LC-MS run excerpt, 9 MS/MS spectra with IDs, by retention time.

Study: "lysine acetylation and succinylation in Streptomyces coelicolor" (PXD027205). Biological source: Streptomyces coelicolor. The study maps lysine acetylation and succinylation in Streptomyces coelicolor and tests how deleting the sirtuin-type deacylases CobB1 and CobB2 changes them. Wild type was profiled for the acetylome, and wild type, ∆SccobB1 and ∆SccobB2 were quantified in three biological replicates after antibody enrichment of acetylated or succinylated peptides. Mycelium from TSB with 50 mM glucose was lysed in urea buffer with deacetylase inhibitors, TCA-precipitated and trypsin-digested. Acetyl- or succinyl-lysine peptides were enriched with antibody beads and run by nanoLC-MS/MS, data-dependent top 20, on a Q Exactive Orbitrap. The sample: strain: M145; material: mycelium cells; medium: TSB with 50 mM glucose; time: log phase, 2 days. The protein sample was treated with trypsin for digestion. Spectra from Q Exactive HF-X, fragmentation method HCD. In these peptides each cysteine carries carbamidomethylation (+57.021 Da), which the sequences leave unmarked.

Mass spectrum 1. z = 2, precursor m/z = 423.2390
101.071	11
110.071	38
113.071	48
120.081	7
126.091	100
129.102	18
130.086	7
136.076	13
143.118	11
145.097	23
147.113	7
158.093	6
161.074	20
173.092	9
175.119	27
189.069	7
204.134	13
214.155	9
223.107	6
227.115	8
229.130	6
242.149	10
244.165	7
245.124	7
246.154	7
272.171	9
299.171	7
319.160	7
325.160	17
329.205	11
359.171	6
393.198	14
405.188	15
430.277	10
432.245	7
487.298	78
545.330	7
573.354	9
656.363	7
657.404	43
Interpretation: TAQILDGK (90%)
Chemical formula: C36H64N10O13
Peak identities:
imm. Q: 101.071
y1-H2O+: 129.102
y1-NH3+: 130.086
a2+: 145.097
y1+: 147.113
b2+: 173.092
y2+: 204.134
y3+: 319.160
y4+: 432.245
y5+: 545.330
y6-NH3+: 656.363

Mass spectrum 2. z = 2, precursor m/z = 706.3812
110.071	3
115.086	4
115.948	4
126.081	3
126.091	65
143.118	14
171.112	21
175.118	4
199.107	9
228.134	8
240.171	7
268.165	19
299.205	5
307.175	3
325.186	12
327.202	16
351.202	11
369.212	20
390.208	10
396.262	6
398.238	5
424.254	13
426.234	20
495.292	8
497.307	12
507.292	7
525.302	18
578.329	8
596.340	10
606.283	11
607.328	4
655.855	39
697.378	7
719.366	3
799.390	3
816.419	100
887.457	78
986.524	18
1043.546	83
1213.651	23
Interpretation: TPK[+42.0106]GVAPISEASGR (99%)
Chemical formula: C60H102N18O21
Peak identities:
imm. K(ac)-NH3: 126.091
imm. K(ac): 143.118
a2+: 171.112
y1+: 175.118
b2+: 199.107
internal K[+42.0106]G: 228.134
internal PK[+42.0106]-CO: 240.171
internal PK[+42.0106]: 268.165
internal PK[+42.0106]G: 325.186
internal K[+42.0106]GV: 327.202
b3-H2O+: 351.202
b3+: 369.212
y4+: 390.208
a4+: 398.238
internal PK[+42.0106]GV: 424.254
b4+: 426.234
internal PK[+42.0106]GVA: 495.292
a5+: 497.307
b5-H2O+: 507.292
b5+: 525.302
b6-H2O+: 578.329
b6+: 596.340
y6+: 606.283
y12++: 607.328
y13++: 655.855
precursor-H2O++: 697.378
y7+: 719.366
y8-NH3+: 799.390
y8+: 816.419
y9+: 887.457
y10+: 986.524
y11+: 1043.546
y12+: 1213.651

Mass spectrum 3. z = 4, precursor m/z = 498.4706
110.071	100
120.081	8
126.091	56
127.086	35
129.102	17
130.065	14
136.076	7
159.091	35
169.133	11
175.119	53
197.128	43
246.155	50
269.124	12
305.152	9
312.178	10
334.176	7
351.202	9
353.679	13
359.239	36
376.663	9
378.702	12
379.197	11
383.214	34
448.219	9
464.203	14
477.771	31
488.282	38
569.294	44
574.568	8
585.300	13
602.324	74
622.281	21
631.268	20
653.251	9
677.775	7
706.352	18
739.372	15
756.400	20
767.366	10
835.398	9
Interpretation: VK[+42.0106]DDHDMSWEHWAHR (98%)
Chemical formula: C87H119N27O26S
Peak identities:
imm. H: 110.071
imm. K(ac)-NH3: 126.091
imm. W: 159.091
y1+: 175.119
y2+: 312.178
y5++: 353.679
b6++: 376.663
y3+: 383.214
y4+: 569.294
y13+++: 574.568
y14+++: 631.268
y5+: 706.352
y6+: 835.398

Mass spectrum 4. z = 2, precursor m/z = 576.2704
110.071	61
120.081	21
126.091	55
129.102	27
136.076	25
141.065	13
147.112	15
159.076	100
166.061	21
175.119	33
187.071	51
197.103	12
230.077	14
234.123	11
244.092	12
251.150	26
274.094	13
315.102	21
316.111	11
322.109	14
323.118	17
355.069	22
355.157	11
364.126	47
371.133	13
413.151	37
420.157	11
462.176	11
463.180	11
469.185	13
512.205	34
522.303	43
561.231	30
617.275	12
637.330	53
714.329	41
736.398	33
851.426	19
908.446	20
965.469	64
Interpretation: DAGGDVDSFIR (99%)
Chemical formula: C48H74N14O19
Peak identities:
imm. F: 120.081
a2+: 159.076
y1+: 175.119
b2+: 187.071
internal GGD: 230.077
b3+: 244.092
y4+: 522.303
y5+: 637.330
y6+: 736.398
y7+: 851.426
y8+: 908.446
y9+: 965.469

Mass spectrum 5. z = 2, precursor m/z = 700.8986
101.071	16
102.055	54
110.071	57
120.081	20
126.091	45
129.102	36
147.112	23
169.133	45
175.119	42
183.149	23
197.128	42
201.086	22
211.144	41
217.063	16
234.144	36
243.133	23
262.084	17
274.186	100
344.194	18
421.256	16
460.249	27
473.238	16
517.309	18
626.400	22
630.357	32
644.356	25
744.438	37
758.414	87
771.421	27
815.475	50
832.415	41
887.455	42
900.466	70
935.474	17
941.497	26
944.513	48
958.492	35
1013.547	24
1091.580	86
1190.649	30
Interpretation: IPVFEAGK[+42.0106]GLATR (99%)
Chemical formula: C64H105N17O18
Peak identities:
imm. E: 102.055
imm. F: 120.081
imm. K(ac)-NH3: 126.091
y1+: 175.119
a2+: 183.149
b2+: 211.144
internal PVF: 344.194
internal PVFE: 473.238
y5+: 517.309
y12++: 644.356
y7+: 744.438
y8+: 815.475
b9+: 941.497
y9+: 944.513
y10+: 1091.580
y11+: 1190.649

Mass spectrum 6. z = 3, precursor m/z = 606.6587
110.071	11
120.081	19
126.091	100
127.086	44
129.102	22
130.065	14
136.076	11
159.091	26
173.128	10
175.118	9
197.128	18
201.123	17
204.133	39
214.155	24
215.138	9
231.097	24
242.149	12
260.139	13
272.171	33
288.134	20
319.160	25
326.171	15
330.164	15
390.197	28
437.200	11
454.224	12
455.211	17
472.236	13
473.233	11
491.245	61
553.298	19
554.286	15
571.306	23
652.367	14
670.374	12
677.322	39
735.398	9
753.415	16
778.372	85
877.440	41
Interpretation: QITEVVTK[+42.0106]VTWTADGK (99%)
Chemical formula: C81H132N20O27
Peak identities:
imm. K(ac)-NH3: 126.091
y1-H2O+: 129.102
imm. W: 159.091
internal VT-CO: 173.128
internal IT-H2O: 197.128
internal VT: 201.123
y2+: 204.133
a2+: 214.155
internal IT: 215.138
internal TE: 231.097
b2+: 242.149
internal TW-CO: 260.139
internal TW: 288.134
y3+: 319.160
b3-NH3+: 326.171
internal TEV: 330.164
y4+: 390.197
b4-H2O+: 454.224
b4-NH3+: 455.211
b4+: 472.236
y5-H2O+: 473.233
y5+: 491.245
b5-H2O+: 553.298
b5+: 571.306
b6-H2O+: 652.367
b6+: 670.374
y6+: 677.322
b7-H2O+: 753.415
y7+: 778.372
y8+: 877.440

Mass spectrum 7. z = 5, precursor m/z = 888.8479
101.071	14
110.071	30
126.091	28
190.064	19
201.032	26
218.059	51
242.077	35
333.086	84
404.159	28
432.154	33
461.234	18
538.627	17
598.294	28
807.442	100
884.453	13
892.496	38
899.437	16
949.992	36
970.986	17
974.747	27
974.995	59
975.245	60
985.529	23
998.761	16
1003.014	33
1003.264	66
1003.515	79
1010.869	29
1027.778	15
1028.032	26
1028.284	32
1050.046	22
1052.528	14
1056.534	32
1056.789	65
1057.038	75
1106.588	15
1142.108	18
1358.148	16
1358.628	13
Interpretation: GCDVITFDHEHVPTEHLK[+42.0106]ALEADGIPVRPGPEALVHAQDK (90%)
Chemical formula: C195H303N55O62S
Peak identities:
imm. Q: 101.071
imm. H: 110.071
imm. K(ac)-NH3: 126.091
a2+: 190.064
b2+: 218.059
b3+: 333.086
a4+: 404.159
b4+: 432.154
y4+: 461.234
y15+++: 538.627
y5+: 598.294
y15++: 807.442
y17++: 892.496
y19++: 985.529
y28+++: 1010.869
y20++: 1050.046
y21++: 1106.588
y22++: 1142.108

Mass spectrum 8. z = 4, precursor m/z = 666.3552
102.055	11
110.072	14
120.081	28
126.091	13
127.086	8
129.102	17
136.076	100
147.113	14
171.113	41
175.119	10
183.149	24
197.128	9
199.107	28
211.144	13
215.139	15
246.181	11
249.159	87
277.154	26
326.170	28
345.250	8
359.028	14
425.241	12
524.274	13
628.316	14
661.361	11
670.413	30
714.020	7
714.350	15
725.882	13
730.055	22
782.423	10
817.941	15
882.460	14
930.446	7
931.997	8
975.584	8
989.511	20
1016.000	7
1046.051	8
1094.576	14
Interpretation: YLPTPLDVEAIEGHDVKDPEVVVK (99%)
Chemical formula: C121H192N28O39
Peak identities:
imm. E: 102.055
imm. H: 110.072
y1-H2O+: 129.102
imm. Y: 136.076
y1+: 147.113
internal PT-CO: 171.113
internal LP-CO: 183.149
internal PT: 199.107
internal LP: 211.144
y2+: 246.181
a2+: 249.159
b2+: 277.154
internal PLD: 326.170
y3+: 345.250
internal PLDV: 425.241
internal PTPLD: 524.274
y12++: 661.361
y6+: 670.413
y13++: 725.882
y20+++: 730.055
y14++: 782.423
y15++: 817.941
y16++: 882.460
y17++: 931.997
y18++: 989.511
y19++: 1046.051
y20++: 1094.576

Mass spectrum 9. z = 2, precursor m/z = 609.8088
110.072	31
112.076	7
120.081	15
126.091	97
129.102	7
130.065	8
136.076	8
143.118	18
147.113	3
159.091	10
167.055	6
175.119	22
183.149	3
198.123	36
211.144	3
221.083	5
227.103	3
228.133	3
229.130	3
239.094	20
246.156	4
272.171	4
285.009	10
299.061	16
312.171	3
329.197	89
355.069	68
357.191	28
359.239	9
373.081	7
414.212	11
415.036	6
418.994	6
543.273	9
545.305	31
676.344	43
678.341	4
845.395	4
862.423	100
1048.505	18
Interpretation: K[+42.0106]WWMGELAR (99%)
Chemical formula: C57H83N15O13S
Peak identities:
imm. K(ac)-NH3: 126.091
a1+: 143.118
imm. W: 159.091
y1+: 175.119
y2-NH3+: 229.130
y2+: 246.156
a2+: 329.197
b2+: 357.191
y3+: 359.239
b3+: 543.273
y5+: 545.305
y6+: 676.344
y7-NH3+: 845.395
y7+: 862.423
y8+: 1048.505